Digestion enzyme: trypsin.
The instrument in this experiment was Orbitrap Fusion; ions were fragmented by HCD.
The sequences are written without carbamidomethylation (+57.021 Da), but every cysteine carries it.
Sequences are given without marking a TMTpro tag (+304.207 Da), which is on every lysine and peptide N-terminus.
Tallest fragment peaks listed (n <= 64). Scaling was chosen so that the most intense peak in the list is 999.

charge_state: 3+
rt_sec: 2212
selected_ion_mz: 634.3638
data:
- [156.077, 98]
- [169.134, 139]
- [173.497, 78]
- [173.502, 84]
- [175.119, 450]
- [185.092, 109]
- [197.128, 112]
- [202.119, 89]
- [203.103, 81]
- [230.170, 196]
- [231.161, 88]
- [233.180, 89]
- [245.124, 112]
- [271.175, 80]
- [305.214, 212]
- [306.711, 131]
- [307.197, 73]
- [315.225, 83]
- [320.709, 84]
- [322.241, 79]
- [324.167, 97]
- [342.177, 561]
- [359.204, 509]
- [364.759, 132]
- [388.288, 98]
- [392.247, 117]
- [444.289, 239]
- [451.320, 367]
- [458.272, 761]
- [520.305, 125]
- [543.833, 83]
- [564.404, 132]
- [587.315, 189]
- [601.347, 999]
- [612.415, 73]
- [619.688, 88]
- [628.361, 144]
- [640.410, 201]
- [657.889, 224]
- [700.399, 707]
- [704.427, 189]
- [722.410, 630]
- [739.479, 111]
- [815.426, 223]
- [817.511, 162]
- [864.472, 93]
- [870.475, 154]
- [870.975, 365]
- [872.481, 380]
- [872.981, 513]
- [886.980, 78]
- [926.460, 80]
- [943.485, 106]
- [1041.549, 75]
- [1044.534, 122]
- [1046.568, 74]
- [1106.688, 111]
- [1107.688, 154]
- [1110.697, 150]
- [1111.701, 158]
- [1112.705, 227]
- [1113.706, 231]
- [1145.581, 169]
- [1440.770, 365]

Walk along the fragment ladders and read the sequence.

Given a precursor m/z of 634.3638 and a charge of 3+, the neutral mass equals 1900.070 Da.

y series, C-terminal residue first, counted from water plus a proton (19.018):
y1 175.119: +156.101 = R
y3 359.204: +184.085 = a mass that would fit P + S
y4 458.272: +99.068 = V
y5 587.315: +129.043 = E
y6 700.399: +113.084 = L/I
y7 815.426: +115.027 = D
y8 943.485: +128.059 = Q
y9 1044.534: +101.049 = T
y10 1145.581: +101.047 = T
y ion 1440.770: +295.189 = a gap that this step does not resolve
What remains between the final y ion and the whole peptide (MH+)? 460.31 = R with the terminal +304.21

So far the sequence reads R<295.189>TTQDLEV<184.085>R, with masses in place of the unread parts. Leu and Ile weigh the same, so both are written L.

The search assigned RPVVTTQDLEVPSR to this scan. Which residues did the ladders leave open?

PVV weighs 295.190, for the gap of 295.189.
PS weighs 184.085, for the gap of 184.085.
Peptide mass: 1900.070 Da (calculated).

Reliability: very high
Matched peaks: {"169.13": "internal-PV-CO", "175.12": "y1", "185.09": "internal-PS", "197.13": "internal-PV", "203.10": "internal-TT", "231.16": "b1(2+)", "245.12": "y2-NH3", "271.18": "b2-NH3(2+)", "305.21": "cleaved tag", "320.71": "b3-NH3(2+)", "342.18": "y3-NH3", "359.20": "y3", "458.27": "y4", "543.83": "b7(2+)", "587.32": "y5", "601.35": "b8(2+)", "628.36": "prec-H2O(3+)", "640.41": "b3-NH3", "657.89": "b9(2+)", "700.40": "y6", "722.41": "b10(2+)", "739.48": "b4-NH3", "815.43": "y7", "926.46": "y8-NH3", "943.49": "y8", "1044.53": "y9", "1145.58": "y10", "1440.77": "y13"}